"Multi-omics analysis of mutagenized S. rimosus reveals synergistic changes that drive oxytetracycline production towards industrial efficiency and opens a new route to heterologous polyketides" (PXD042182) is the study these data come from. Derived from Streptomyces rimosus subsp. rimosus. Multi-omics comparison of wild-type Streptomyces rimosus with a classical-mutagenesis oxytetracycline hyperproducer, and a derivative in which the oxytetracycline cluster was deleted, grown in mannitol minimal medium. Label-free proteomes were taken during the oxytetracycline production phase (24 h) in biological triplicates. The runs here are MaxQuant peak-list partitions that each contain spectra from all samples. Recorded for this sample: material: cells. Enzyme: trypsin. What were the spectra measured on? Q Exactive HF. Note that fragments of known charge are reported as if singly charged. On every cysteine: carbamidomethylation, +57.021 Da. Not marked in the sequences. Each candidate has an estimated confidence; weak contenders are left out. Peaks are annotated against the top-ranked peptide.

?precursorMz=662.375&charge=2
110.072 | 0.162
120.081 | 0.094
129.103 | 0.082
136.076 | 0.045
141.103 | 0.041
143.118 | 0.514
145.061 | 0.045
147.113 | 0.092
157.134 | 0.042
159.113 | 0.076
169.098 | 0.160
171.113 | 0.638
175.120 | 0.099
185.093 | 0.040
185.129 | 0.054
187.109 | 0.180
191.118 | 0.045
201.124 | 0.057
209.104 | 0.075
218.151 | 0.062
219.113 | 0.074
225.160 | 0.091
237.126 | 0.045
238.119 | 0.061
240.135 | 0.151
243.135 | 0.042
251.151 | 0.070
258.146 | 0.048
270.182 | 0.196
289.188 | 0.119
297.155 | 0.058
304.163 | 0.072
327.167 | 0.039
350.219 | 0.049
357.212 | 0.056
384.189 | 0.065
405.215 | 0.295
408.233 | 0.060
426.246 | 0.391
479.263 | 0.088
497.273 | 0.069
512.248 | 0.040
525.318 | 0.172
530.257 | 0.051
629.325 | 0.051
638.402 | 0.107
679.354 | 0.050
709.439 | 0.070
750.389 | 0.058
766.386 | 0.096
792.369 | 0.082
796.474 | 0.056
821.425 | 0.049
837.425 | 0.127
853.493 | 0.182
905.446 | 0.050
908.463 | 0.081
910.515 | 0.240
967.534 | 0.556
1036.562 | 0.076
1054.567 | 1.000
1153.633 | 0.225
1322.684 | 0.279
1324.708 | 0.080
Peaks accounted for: 147.11 -> y1, 218.15 -> y2, 289.19 -> y3, 426.25 -> y4, 525.32 -> y5, 638.40 -> y6, 709.44 -> y7, 796.47 -> y8, 853.49 -> y9, 910.52 -> y10, 967.53 -> y11, 1054.57 -> y12, 1153.63 -> y13, 171.11 -> b2, 270.18 -> b3, 357.21 -> b4, 129.10 -> y1-H2O, 201.12 -> y2-NH3, 1036.56 -> y12-H2O, 143.12 -> a2, 145.06 -> internal-SG, 157.13 -> internal-AL-CO, 159.11 -> internal-VS-CO, 169.10 -> internal-VS-H2O, 185.13 -> internal-AL, 187.11 -> internal-VS, 209.10 -> internal-HA, 350.22 -> internal-LVH, 110.07 -> immonium H
Best candidate: GIVSGGGSALVHAAK, 99%
Molecular formula: C57H98N18O18
Intensity explained: 67%
From protein: Chaperonin GroEL (groL2, A0ABY3Z609)
Position in protein: 410-424